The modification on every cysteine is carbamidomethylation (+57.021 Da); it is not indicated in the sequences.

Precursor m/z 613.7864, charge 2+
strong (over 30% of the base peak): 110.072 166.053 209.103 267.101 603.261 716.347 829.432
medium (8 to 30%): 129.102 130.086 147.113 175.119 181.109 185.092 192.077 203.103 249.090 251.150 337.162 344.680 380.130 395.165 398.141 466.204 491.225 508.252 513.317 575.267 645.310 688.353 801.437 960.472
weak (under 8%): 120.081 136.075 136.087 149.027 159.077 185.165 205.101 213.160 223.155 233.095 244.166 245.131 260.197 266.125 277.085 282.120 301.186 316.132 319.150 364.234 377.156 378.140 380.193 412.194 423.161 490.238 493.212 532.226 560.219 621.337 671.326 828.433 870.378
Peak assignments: 166.053 y_1+, 267.101 y_2+, 398.141 y_3+, 209.103 b_2+, 337.162 b_3+, 466.204 b_4+, 603.261 b_5+, 716.347 b_6+, 829.432 b_7+, 960.472 b_8+, 203.103 y_2-CH4SO+, 249.090 y_2-H2O+, 380.130 y_3-H2O+, 493.212 y_4-H2O+, 319.150 b_3-H2O+, 181.109 a_2+, 575.267 a_5+, 688.353 a_6+, 801.437 a_7+, 205.101 internal-MT-CO, 223.155 internal-HI-CO, 233.095 internal-MT, 245.131 internal-IM, 251.150 internal-HI, 266.125 internal-HQ, 364.234 internal-HII, 377.156 internal-HQE-H2O, 380.193 internal-EHI, 395.165 internal-HQE, 508.252 internal-QEHI, 532.226 internal-HQEH, 110.072 immonium H
Proposed sequence: AHQEHIIMTM[Oxidation]
Probability correct: 99%
PTMs: oxidation on M10
Elemental formula: C51H83N15O16S2
Precursor mass error: -0.1 ppm
Bonds covered: 8 of 9
Observed mass: 1225.558 Da
Peptide ends: one end was not made by the enzyme
Residues the ladder does not order: A1-H2

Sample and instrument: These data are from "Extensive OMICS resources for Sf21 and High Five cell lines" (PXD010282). Species in the dataset: Spodoptera frugiperda and Trichoplusia ni. Sample conditions: strain: Sf21; material: cells; extract: tryptic peptides, high pH reversed-phase prefractionated; method: MaxQuant Andromeda peak list, HCD FTMS. The protease used was trypsin. Charge deconvolution was applied to those fragments whose charge was readable.